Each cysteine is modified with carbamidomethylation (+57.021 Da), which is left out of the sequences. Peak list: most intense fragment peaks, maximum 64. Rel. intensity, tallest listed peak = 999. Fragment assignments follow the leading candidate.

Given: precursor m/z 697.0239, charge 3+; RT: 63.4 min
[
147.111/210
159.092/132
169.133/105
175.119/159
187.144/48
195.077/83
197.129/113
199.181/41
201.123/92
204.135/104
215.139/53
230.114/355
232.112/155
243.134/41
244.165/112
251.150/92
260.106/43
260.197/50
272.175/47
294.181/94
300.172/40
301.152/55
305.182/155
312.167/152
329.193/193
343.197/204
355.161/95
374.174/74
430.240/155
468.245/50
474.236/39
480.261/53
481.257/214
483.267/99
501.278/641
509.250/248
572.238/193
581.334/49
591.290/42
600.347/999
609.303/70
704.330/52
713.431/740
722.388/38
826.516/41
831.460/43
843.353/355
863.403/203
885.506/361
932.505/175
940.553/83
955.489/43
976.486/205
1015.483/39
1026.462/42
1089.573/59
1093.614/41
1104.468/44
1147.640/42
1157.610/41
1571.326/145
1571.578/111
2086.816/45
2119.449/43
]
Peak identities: [(600.347, "y6"), (713.431, "y7"), (501.278, "y5"), (230.114, "b2"), (343.197, "b3"), (329.193, "y3"), (175.119, "y1"), (430.240, "y4"), (312.167, "y3-NH3"), (483.267, "y5-H2O"), (201.123, "int. LS"), (940.553, "y9"), (374.174, "int. LME"), (215.139, "int. EL-CO"), (826.516, "y8"), (243.134, "int. EL"), (1157.610, "y11"), (474.236, "b4")]
Ranking:
  TQLMELSEGCNLLVATPGR, 0.90
Modifications: only the fixed ones; Formula: C87H149N25O30S2; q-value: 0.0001; Precursor neutral mass: 2088.050 Da; Order not shown by the fragments: T1-Q2, E5-E8, G9-C10, P17-G18

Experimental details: The sample analysed here came from Schistosoma mansoni. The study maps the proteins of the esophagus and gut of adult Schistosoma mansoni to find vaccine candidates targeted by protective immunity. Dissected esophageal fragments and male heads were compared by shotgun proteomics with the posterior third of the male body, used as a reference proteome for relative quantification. Recorded for this sample: material: esophageal fragment; time: adult, 45 days after mouse infection. Digest: trypsin.